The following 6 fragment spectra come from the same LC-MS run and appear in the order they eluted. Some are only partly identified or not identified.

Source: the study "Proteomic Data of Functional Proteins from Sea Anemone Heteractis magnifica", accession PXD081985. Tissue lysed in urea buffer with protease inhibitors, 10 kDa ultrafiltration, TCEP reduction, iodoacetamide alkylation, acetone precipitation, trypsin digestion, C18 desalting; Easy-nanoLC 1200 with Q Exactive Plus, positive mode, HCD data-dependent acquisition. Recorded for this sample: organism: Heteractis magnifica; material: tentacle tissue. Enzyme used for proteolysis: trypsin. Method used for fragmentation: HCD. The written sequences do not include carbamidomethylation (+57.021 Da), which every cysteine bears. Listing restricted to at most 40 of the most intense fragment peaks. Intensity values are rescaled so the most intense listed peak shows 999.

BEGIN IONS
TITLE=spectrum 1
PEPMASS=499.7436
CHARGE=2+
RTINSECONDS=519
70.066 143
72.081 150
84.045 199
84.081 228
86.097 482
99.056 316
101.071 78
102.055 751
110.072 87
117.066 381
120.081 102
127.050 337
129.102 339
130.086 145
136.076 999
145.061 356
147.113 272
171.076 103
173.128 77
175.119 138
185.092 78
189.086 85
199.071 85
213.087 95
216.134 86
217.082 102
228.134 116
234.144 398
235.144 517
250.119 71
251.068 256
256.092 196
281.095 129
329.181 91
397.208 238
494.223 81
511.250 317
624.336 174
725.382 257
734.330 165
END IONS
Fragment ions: none made
Sequences that fit: unknown

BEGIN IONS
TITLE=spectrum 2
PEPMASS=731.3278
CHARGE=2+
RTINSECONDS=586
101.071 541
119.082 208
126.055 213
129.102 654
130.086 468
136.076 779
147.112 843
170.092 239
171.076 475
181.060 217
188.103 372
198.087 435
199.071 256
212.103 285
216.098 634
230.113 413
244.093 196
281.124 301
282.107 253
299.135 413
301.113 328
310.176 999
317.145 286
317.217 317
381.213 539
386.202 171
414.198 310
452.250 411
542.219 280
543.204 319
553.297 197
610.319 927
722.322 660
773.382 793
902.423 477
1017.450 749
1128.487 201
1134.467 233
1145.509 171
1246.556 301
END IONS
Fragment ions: none made
Sequences that fit: no reliable match

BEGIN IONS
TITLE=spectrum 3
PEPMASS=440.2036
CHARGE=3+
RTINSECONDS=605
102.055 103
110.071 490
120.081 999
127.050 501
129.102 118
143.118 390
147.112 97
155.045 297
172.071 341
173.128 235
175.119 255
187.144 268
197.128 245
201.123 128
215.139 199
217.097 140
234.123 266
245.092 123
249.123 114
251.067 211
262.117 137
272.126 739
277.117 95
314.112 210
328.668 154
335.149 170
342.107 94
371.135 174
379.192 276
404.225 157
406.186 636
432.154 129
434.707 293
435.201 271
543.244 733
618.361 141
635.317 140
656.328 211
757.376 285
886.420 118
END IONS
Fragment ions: 102.055 is Imm-E, 110.071 is Imm-H, 120.081 is Imm-F, 155.045 is b2-NH3, 172.071 is b2, 175.119 is y1, 187.144 is internal TL-CO, 197.128 is internal TL-H2O, 215.139 is internal TL, 234.123 is internal NF-CO, 249.123 is internal FE-CO, 262.117 is internal NF, 272.126 is y4(2+), 277.117 is internal FE, 328.668 is y5(2+), 335.149 is y2, 379.192 is y6(2+), 406.186 is y3, 434.707 is y7-H2O(2+), 435.201 is y7-NH3(2+), 543.244 is y4, 656.328 is y5, 757.376 is y6, 886.420 is y7
Sequences that fit:
* GNNFETLHACR (0.99)
Mods: only the fixed ones; Error: +0.4 ppm; Bonds covered: 8 of 10; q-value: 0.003

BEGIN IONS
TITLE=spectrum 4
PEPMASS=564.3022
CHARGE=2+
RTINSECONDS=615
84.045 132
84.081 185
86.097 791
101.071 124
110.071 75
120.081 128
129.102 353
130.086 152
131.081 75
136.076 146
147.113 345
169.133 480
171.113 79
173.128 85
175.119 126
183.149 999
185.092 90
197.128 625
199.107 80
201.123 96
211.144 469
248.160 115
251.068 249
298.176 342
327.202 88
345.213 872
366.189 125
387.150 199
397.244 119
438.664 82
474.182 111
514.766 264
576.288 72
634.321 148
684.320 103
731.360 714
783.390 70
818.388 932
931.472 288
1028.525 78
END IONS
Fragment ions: none made
Sequences that fit: not identified

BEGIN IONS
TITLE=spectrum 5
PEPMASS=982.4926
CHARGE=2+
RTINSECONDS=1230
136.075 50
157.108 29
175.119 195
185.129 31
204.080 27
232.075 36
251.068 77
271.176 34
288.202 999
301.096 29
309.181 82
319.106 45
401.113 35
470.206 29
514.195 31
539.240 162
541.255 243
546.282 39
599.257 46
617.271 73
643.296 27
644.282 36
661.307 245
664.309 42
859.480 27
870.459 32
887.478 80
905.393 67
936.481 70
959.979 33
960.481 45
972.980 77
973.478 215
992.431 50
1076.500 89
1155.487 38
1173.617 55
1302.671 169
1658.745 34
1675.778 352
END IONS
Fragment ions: 157.108 is y1-H2O, 175.119 is y1, 271.176 is y2-NH3, 288.202 is y2, 546.282 is b4, 643.296 is b5-H2O, 644.282 is b5-NH3, 661.307 is b5, 664.309 is y5, 859.480 is a7, 887.478 is b7, 972.980 is prec-H2O(2+), 973.478 is prec-NH3(2+), 1076.500 is y9, 1302.671 is y11, 1658.745 is b14-NH3, 1675.778 is b14
Sequences that fit:
* RTCKDLIPVSECTDIR with an M+1 precursor (0.90)
Mods: only the fixed ones; Bonds covered: 6 of 15; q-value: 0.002

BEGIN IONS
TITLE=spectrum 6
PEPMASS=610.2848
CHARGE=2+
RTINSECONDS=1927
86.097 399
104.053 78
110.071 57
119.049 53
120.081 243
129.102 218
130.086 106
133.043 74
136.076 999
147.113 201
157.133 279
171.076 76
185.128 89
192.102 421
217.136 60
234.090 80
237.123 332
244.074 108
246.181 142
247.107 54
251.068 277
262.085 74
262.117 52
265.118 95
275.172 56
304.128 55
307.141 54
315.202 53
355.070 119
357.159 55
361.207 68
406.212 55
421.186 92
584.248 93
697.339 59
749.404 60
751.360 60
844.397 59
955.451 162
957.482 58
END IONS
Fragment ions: 86.097 is Imm-L/I, 120.081 is Imm-F, 129.102 is y1-H2O, 130.086 is y1-NH3, 133.043 is a1, 136.076 is Imm-Y, 147.113 is y1, 234.090 is a2, 244.074 is b2-H2O, 262.085 is b2, 307.141 is y2, 357.159 is b3-H2O, 421.186 is y4, 584.248 is y5, 697.339 is y6, 844.397 is y7, 957.482 is y8
Sequences that fit:
* CTLFLYGGCK with an M+1 precursor (0.99)
Mods: only the fixed ones; Bonds covered: 7 of 9; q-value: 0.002